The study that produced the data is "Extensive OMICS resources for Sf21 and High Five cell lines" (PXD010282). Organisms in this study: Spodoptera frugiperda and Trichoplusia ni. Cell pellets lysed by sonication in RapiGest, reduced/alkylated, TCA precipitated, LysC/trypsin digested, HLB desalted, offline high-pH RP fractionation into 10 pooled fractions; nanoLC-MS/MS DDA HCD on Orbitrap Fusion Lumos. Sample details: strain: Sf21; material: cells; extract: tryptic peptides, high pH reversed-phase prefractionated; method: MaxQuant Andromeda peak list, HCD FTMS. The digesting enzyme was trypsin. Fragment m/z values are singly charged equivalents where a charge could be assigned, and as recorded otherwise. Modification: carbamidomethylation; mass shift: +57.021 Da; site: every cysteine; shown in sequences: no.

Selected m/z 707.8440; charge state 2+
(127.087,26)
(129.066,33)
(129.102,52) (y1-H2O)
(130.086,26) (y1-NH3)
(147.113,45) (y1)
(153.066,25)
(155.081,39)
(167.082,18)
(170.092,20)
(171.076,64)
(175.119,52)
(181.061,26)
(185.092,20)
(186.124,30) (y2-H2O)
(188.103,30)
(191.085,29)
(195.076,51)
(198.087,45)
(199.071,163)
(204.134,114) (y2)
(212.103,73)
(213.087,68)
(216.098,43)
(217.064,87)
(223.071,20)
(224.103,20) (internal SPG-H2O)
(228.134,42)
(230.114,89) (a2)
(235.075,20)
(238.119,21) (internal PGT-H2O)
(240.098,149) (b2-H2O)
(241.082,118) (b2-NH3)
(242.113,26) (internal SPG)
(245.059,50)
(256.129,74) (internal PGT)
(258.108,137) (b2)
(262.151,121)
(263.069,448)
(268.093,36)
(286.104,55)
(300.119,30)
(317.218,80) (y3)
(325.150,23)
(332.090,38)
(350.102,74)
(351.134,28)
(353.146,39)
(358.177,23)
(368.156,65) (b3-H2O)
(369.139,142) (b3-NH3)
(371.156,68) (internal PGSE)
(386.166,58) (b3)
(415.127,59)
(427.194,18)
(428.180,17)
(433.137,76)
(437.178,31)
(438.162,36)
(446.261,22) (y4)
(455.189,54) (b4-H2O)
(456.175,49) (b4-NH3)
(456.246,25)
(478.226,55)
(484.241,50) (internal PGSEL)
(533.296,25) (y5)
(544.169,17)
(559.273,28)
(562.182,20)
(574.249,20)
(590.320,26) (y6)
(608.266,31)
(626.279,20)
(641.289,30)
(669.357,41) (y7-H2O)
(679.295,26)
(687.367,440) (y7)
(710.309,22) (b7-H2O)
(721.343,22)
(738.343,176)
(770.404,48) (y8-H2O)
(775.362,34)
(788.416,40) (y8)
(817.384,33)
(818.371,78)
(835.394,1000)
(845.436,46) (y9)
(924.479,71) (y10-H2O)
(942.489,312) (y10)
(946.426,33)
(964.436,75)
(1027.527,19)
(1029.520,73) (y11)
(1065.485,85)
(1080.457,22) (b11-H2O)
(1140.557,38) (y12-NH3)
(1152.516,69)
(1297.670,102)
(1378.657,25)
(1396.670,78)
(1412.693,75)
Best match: QEQSPGTPGSELGK - very high
Modified residues: none | Formula: C58H95N17O24 | Theoretical neutral mass: 1413.6736 Da | Precursor error: -0.1 ppm | Backbone bonds with an ion: 12 of 13 | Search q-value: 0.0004 | Observed mass: 1413.673 Da | Order not shown by the fragments: Q1-E2